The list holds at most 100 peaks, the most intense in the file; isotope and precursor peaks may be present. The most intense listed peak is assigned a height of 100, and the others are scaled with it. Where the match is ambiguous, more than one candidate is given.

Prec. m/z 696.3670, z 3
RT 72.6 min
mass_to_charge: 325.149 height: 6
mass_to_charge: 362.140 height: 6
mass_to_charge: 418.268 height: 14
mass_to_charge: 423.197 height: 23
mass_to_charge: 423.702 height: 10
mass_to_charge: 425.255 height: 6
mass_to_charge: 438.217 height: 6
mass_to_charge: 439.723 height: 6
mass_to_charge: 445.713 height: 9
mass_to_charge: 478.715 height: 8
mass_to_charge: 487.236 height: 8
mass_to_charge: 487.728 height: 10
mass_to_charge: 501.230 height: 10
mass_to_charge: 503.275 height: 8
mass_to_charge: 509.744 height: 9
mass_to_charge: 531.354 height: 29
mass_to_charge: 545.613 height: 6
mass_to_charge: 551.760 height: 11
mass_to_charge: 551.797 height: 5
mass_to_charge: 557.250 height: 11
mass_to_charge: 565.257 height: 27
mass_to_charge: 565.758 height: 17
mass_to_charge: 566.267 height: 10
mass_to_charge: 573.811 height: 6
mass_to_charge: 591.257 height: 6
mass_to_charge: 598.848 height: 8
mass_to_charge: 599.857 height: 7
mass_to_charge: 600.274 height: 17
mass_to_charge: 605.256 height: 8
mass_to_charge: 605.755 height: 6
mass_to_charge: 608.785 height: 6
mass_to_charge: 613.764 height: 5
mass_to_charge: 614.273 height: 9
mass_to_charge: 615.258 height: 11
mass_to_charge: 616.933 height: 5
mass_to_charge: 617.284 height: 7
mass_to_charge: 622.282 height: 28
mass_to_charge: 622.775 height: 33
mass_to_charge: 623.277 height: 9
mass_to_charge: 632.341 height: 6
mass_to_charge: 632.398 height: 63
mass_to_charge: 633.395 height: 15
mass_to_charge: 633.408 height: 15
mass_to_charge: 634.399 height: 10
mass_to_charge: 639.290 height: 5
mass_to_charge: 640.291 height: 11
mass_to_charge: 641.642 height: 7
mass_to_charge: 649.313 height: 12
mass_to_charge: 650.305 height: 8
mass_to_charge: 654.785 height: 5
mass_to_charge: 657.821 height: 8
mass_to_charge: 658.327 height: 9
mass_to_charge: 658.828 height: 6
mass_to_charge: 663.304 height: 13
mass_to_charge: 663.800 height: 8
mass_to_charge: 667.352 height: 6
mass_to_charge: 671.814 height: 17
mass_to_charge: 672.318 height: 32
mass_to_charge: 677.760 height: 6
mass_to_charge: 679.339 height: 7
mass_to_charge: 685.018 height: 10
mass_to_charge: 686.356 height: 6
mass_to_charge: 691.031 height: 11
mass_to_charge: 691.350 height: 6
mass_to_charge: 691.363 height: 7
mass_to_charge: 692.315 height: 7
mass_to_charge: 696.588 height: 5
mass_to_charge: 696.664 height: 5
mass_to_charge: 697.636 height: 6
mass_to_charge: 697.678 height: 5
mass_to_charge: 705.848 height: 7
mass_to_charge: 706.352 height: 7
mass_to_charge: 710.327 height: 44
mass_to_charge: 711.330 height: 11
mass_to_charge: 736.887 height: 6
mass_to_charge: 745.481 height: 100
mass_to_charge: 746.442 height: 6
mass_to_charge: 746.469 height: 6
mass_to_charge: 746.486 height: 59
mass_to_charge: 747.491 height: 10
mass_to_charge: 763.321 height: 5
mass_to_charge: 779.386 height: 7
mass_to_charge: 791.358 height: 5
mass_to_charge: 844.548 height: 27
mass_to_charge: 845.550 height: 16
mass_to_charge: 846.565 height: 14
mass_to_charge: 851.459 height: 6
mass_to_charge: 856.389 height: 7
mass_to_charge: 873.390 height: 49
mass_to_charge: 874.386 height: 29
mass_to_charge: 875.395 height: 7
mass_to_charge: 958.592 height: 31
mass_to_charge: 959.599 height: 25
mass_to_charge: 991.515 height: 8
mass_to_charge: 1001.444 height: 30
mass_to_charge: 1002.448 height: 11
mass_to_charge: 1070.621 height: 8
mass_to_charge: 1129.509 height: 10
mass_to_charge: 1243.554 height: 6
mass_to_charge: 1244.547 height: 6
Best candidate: SWIHDAYQQNVLTLSALK
Probability: 99%
Precursor mass error: -2.7 ppm; Observed mass: 2086.079 Da
Fragment ions: y4 (418.27); b8²⁺ (501.23); y5 (531.35); b9²⁺ (565.26); b9²⁺+i (565.76); y11-H2O²⁺ (598.85); b10-NH3²⁺ (613.76); b10²⁺ (622.28); y6 (632.40); y6+i (633.40); y6+2i (634.40); b5 (639.29); b11-NH3²⁺ (663.30); b11-NH3²⁺+i (663.80); b11²⁺ (671.81); b6-H2O (692.32); b6 (710.33); b6+i (711.33); y7 (745.48); y7+i (746.49); y7+2i (747.49); y8 (844.55); y8+i (845.55); b7 (873.39); b7+i (874.39); b7+2i (875.40); y9 (958.59); y9+i (959.60); y17-H2O²⁺ (991.52); b8 (1001.44); b8+i (1002.45); b9 (1129.51); b10 (1243.55); b10+i (1244.55)

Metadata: The sample under study is from Adineta vaga. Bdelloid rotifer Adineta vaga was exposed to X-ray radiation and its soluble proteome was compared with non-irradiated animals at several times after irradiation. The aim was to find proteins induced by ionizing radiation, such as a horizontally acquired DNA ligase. Experimental condition: material: whole animal soluble protein extract. Peptides were generated by digestion with trypsin. Note that the instrument was timsTOF Pro.